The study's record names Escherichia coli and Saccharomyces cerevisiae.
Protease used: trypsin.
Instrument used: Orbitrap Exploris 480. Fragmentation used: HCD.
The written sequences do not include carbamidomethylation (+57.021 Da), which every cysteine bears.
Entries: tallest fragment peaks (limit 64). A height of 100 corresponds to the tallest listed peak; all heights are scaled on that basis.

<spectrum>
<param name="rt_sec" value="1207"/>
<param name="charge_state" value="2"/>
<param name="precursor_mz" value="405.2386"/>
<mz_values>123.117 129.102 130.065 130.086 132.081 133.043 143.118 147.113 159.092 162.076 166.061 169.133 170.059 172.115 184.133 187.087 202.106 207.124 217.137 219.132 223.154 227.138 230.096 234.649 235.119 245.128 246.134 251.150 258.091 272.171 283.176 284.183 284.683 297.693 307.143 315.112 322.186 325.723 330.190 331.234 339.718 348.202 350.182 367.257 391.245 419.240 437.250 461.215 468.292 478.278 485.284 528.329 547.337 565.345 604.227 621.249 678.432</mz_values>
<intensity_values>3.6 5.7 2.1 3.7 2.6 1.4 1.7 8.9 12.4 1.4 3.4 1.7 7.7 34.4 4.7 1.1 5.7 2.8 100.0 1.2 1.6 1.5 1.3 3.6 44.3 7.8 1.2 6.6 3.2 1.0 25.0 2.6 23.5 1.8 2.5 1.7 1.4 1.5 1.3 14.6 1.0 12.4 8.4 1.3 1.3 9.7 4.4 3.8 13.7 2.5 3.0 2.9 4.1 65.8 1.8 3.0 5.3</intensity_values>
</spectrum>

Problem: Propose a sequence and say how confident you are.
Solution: MLPHLAK (secure, 98%)

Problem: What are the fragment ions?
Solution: 129.10 (y1-H2O), 130.09 (y1-NH3), 147.11 (y1), 207.12 (internal PH-CO), 217.14 (a2), 223.15 (internal HL-CO), 234.65 (y4²⁺), 235.12 (internal PH), 251.15 (internal HL), 283.18 (y5²⁺), 322.19 (internal HLA), 331.23 (y3), 339.72 (y6²⁺), 348.20 (internal LPH), 419.24 (internal PHLA), 468.29 (y4), 565.35 (y5), 678.43 (y6)

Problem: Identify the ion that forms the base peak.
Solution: m/z 217.137: a2, the first 2 residues (ML), charge 1+, minus CO.